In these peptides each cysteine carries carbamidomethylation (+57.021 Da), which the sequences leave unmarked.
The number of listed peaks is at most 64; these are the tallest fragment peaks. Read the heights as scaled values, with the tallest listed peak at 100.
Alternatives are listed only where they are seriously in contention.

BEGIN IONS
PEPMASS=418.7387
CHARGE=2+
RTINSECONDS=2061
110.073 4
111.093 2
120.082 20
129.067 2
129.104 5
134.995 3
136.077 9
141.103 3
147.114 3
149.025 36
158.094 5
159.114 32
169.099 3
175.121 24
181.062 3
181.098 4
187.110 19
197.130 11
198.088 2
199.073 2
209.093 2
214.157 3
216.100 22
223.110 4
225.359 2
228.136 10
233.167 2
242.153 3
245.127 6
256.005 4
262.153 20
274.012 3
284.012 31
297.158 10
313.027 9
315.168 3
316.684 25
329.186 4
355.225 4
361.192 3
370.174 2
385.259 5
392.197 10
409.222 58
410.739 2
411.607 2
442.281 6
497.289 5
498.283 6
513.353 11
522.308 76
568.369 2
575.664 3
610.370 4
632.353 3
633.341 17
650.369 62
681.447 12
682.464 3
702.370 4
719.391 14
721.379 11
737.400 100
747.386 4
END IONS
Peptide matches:
#1 VSQLFSR [firm, 99%]
Modified residues: none; Formula: C37H61N11O11; Explained intensity: 69%; Backbone bonds with an ion: 6 of 6; Source protein: Protein phosphatase EYA2 (EYA2, O00167); Position in protein: 46-52; Residues the ladder does not order: none
Labelled peaks: [(737.400, "y6"), (522.308, "y4"), (650.369, "y5"), (409.222, "y3"), (159.114, "a2"), (316.684, "y5-H2O 2+"), (175.121, "y1"), (216.100, "internal-SQ"), (120.082, "Imm-F"), (262.153, "y2"), (187.110, "b2"), (633.341, "y5-NH3"), (719.391, "y6-H2O"), (297.158, "b3-H2O"), (392.197, "y3-NH3"), (245.127, "y2-NH3"), (158.094, "y1-NH3"), (329.186, "internal-SQL"), (169.099, "b2-H2O"), (214.157, "internal-QL-CO"), (632.353, "y5-H2O"), (242.153, "internal-QL"), (315.168, "b3"), (198.088, "internal-SQ-H2O")]

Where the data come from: Organism(s): Homo sapiens. The protease here was trypsin. The experiment used HCD for fragmentation.